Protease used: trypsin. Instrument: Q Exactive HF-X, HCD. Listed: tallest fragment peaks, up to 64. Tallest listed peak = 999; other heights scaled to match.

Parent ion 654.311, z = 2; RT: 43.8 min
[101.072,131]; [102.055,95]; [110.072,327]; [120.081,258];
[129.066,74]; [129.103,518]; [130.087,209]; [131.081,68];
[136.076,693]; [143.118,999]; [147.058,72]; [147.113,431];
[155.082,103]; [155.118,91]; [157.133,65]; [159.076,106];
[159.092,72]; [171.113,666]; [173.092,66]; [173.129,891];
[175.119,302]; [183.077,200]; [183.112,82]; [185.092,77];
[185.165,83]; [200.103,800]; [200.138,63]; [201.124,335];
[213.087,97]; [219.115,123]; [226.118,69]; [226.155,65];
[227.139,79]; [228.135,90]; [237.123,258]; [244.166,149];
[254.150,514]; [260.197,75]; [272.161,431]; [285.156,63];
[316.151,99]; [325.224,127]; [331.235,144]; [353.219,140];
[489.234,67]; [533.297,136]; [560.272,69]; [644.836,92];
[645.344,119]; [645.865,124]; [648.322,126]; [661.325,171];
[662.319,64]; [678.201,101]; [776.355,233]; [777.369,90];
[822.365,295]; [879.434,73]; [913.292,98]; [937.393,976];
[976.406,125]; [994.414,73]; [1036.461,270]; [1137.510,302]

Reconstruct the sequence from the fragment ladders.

Converting the precursor at m/z 654.311 (2+) to neutral mass gives 1306.607 Da.

Beginning at water plus a proton (19.018), read the y ions from the C-terminus:
y1 147.113: +128.095 = K
y2 260.197: +113.084 = L/I
y3 331.235: +71.038 = A
y5 533.297: +202.062 = perhaps A + M, or D + S (order unknown)
y6 648.322: +115.025 = D
y ion 822.365: +174.043 = an unresolved gap
y ion 937.393: +115.028 = D
y ion 1036.461: +99.068 = V
y ion 1137.510: +101.049 = T
Intact peptide (MH+) less the final y ion: 170.10 = perhaps A + V, or G + L/I (order unknown)

b ions read from the N-terminal end; the starting point is a proton (1.007):
b2 171.113: +170.106 = perhaps A + V, or G + L/I (order unknown)
b3 272.161: +101.048 = T

These steps get as far as [gap 170.106]TVD[gap 174.043]D[gap 202.062]ALK, leaving the gaps open. L is written for L/I.

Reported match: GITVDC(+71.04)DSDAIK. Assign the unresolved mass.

GI accounts for the 170.106 gap (calc. 170.106).
C(+71.04) accounts for the 174.043 gap (calc. 174.046).
SD accounts for the 202.062 gap (calc. 202.059).
Total: 1306.607 Da calculated, 1306.607 Da from the precursor.

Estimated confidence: 0.90
Interpreted peaks: 129.10: y1-H2O | 130.09: y1-NH3 | 143.12: a2 | 147.11: y1 | 171.11: b2 | 173.13: int TV-CO | 183.11: int TV-H2O | 201.12: int TV | 244.17: a3 | 254.15: b3-H2O | 260.20: y2 | 272.16: b3 | 316.15: y6-NH3++ | 331.24: y3 | 353.22: b4-H2O | 533.30: y5 | 648.32: y6 | 822.37: y7 | 937.39: y8 | 1036.46: y9 | 1137.51: y10